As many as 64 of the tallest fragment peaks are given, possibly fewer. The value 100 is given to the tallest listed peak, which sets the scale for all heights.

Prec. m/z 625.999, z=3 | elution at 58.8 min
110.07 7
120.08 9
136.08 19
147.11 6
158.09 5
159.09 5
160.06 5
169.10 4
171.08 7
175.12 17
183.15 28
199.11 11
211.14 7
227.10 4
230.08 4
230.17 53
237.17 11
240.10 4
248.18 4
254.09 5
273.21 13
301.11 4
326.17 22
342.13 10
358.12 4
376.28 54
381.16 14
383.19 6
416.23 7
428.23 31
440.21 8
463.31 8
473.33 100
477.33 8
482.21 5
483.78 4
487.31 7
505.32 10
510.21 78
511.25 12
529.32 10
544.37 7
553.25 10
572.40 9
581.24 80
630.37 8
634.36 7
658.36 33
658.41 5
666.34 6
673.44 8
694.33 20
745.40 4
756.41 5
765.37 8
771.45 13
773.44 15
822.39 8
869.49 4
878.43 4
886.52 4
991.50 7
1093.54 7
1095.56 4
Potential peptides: {"(+229.16)-C(+47.98)EALAGAPLDNAPK(+229.16)": "90%"}
Modifications: a TMT 6/10/11-plex tag on the N-terminus, trioxidation on C1 and a TMT 6/10/11-plex tag on K14; Molecular formula: C74[13C]8H136N18[15N]2O27S; Explained intensity: 64%; Bonds covered: 12 of 13; Protein: Large ribosomal subunit protein bL12m (MRPL12, P52815)
Ions assigned: 473.33 -> y2; 581.24 -> b3; 510.21 -> b2; 376.28 -> y1; 230.17 -> tag ion; 183.15 -> int. PL-CO; 326.17 -> int. PLD; 694.33 -> b4; 773.44 -> y5; 381.16 -> b1; 511.25 -> int. PLDNA; 237.17 -> y2 2+; 553.25 -> a3; 440.21 -> int. PLDN; 765.37 -> b5; 822.39 -> b6; 544.37 -> y3; 211.14 -> int. PL; 666.34 -> a4; 756.41 -> y5-NH3; 658.41 -> y4; 482.21 -> a2; 886.52 -> y6; 230.08 -> int. DN; 869.49 -> y6-NH3; 301.11 -> int. DNA; 169.10 -> int. AP; 483.78 -> y7-NH3 2+

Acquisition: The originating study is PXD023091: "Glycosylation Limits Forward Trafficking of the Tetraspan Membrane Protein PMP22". The material is from Homo sapiens. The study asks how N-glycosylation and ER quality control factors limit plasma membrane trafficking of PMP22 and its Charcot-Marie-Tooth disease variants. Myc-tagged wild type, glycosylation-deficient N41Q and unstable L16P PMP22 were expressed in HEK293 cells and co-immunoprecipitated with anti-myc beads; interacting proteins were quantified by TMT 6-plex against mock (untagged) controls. Recorded for this sample: strain: HEK293; material: cell lysate; treatment: anti-myc co-immunoprecipitation (PMP22 bait); extract: anti-myc immunoprecipitate; method: TMT 6-plex, MudPIT LC-MS/MS. The proteins were cleaved with trypsin. The peptide ions were fragmented by HCD.